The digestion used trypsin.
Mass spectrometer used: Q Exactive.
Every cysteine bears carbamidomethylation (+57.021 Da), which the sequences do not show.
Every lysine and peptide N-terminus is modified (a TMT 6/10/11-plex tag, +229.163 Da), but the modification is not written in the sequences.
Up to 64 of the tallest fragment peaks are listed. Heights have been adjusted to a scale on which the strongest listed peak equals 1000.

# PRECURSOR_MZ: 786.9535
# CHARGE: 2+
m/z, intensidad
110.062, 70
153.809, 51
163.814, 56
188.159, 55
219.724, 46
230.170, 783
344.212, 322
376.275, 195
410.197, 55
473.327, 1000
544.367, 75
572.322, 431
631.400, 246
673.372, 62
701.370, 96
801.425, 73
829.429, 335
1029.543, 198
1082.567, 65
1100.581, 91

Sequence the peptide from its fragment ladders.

The precursor appears at m/z 786.9535 with charge 2+; its neutral mass is 1571.892 Da.

The y ions, taken from the C-terminus, build up from water plus a proton (19.018):
y1 376.275: +357.257 = K(+229.16)
y2 473.327: +97.052 = P
y3 544.367: +71.040 = A
y4 631.400: +87.033 = S
Mass difference, last y ion to MH+: 941.50 = an unassigned stretch

b ions in order from the N-terminus, measured from a proton (1.007):
b1 344.212: +343.205 = N with the terminal +229.16
b3 572.322: +228.110 = perhaps D + L/I, or E + V, or M + P (order unknown)
b4 701.370: +129.048 = E
b5 829.429: +128.059 = Q
b7 1029.543: +200.114 = perhaps L/I + S, or T + V (order unknown)
b8 1100.581: +71.038 = A
From: last b ion; to: whole peptide (MH+ - H2O); difference: 454.31 = perhaps K(+229.16) + P (order unknown)

The complement of y 631.400 lies 113.08 from b 829.429: L/I

Result: N{228.110}EQLSAPK, incomplete where a mass is shown. L stands for leucine or isoleucine, which have the same mass.

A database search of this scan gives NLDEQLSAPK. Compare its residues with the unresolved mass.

228.110 = LD (calculated 228.111)
Total: 1571.892 Da calculated, 1571.892 Da from the precursor.

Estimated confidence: 0.99
Fragment ions:
intact tag 230.170
b1 344.212
y1 376.275
y2 473.327
y3 544.367
b3 572.322
y4 631.400
a4 673.372
b4 701.370
b5 829.429
b7 1029.543
b8-H2O 1082.567
b8 1100.581